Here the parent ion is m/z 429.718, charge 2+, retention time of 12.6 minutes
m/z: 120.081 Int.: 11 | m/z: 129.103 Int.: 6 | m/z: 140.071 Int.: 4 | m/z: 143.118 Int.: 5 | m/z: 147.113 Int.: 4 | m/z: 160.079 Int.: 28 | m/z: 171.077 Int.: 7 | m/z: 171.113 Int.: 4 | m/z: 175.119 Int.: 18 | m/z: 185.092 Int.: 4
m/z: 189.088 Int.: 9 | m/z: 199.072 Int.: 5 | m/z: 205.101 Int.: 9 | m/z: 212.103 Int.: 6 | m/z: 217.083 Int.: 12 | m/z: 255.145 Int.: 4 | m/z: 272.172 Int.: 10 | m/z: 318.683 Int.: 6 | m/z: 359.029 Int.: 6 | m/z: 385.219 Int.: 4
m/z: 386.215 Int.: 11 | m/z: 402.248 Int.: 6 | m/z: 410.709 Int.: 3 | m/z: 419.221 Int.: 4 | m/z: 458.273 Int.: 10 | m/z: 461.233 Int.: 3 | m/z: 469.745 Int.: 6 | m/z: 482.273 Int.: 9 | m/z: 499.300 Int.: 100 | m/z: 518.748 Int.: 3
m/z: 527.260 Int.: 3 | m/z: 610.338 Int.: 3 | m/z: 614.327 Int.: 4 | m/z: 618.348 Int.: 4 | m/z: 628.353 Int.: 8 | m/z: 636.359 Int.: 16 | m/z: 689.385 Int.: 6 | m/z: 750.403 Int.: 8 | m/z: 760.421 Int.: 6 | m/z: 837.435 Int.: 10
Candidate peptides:
- ETEINPR (confidence 0.99)
PTMs: none | Monoisotopic mass: 857.4243 Da | Share of listed intensity explained: 42% | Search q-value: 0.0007 | Observed mass: 857.421 Da | Residues whose order the peaks leave open: E1-E3
What each peak is: y1 = 175.119, y2 = 272.172, y3 = 386.215, y4 = 499.300, y2-NH3 = 255.145, y4-NH3 = 482.273, y5-H2O = 610.338, NP internal = 212.103
Probably co-isolated: MTDTSNHPNIR (3+), giving y3 = 402.248, y5 = 636.359, y6 = 750.403, y7 = 837.435

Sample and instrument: Organism of origin: Moorella thermoacetica ATCC 39073. The protein sample was treated with trypsin for digestion. Acquisition: HCD on Orbitrap Fusion Lumos.